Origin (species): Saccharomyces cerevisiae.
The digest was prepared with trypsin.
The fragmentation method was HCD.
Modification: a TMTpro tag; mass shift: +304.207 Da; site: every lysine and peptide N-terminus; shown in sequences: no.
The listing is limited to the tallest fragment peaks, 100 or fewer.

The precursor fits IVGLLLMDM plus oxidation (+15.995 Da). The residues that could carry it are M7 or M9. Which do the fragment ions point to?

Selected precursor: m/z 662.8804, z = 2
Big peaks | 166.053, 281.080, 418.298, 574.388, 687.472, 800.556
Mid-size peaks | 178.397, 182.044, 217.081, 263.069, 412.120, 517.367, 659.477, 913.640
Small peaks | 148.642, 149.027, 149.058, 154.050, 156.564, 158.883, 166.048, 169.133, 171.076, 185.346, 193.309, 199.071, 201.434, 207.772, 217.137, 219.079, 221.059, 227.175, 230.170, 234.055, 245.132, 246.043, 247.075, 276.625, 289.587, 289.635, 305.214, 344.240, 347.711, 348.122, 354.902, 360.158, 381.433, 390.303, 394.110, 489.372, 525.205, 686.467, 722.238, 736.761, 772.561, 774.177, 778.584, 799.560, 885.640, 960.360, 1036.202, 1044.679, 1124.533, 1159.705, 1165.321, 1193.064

M9 is the site: IVGLLLMDM(ox). The signal assigned to y1 at 166.053, y2 at 281.080 and b8 at 1159.705 is compatible with M9 and not with M7.

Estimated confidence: 99%
Assignments: 687.472 [b4], 800.556 [b5], 281.080 [y2], 574.388 [b3], 166.053 [y1], 418.298 [b1], 913.640 [b6], 517.367 [b2], 263.069 [y2-H2O], 659.477 [a4], 217.081 [y2-CH4SO], 412.120 [y3], 390.303 [a1], 772.561 [a5], 360.158 [int. LMD], 217.137 [int. LM-CO], 305.214 [intact tag], 394.110 [y3-H2O], 247.075 [int. MD], 227.175 [int. LL], 1159.705 [b8], 885.640 [a6], 525.205 [y4], 1044.679 [b7], 245.132 [int. LM], 348.122 [y3-CH4SO], 219.079 [int. MD-CO], 489.372 [a2]